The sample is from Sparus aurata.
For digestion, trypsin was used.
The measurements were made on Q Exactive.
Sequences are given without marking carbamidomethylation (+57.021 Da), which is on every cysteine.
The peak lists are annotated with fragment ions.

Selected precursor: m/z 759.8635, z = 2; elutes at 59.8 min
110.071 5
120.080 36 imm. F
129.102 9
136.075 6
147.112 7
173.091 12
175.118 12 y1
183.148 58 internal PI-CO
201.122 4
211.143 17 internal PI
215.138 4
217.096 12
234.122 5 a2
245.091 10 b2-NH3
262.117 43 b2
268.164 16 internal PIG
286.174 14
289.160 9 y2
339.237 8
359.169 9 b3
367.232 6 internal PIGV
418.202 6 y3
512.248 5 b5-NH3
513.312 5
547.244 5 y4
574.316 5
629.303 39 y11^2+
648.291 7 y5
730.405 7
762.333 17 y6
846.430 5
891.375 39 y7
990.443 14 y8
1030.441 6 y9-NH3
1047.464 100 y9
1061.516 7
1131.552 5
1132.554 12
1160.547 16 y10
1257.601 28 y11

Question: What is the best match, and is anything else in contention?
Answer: {"FNPIGVENTEENR": "confident"}

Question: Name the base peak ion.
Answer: m/z 1047.464: y9, the last 9 residues (GVENTEENR), charge 1+.